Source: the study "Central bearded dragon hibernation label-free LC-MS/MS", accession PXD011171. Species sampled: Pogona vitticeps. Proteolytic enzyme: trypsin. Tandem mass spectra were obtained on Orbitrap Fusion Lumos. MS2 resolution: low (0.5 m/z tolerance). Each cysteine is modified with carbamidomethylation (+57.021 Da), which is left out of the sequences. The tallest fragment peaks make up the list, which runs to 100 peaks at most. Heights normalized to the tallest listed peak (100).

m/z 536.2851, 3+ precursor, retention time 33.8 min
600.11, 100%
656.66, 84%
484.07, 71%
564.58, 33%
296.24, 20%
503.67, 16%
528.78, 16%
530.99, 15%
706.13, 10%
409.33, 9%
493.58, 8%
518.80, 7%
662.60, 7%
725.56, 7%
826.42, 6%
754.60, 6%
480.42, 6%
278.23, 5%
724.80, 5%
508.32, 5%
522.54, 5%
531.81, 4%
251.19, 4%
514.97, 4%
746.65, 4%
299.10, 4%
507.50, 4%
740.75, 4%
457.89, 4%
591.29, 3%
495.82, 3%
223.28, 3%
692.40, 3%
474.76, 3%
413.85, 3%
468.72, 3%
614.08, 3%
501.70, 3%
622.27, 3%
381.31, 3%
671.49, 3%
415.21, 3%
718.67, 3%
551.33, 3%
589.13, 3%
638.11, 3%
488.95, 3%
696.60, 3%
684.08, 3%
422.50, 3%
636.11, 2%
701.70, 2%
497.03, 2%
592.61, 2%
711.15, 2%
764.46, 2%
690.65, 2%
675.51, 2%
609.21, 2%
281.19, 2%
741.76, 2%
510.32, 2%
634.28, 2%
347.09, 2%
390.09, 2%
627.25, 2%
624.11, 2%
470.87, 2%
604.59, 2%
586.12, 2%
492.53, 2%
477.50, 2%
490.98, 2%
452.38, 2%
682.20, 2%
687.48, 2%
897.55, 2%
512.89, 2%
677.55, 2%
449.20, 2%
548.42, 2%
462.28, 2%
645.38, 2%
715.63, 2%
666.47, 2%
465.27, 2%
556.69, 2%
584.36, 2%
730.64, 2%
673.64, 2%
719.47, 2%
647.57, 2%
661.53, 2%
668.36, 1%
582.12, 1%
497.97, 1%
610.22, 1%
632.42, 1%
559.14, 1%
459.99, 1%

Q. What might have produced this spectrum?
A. SAHLAAAAAPAREASGR, confident

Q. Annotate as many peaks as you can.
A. b3 296.24; b4 409.33; b5 480.42; y15³⁺ 484.07; y10²⁺ 493.58; y11²⁺ 528.78; b6 551.33; y12²⁺ 564.58; y13²⁺ 600.11; y14²⁺ 656.66; b9 764.46

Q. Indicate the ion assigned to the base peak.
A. The m/z 600.11 peak is y13²⁺, meaning the last 13 residues (AAAAAPAREASGR), charge 2+.

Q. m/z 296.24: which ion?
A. The peak at m/z 296.24 is the ion b3, which here means the first 3 residues (SAH), charge 1+.

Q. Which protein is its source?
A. succinate dehydrogenase (SDHB, A0ABM5ENW3), residues 135 to 151.

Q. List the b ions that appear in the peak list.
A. b3, b4, b5, b6 and b9.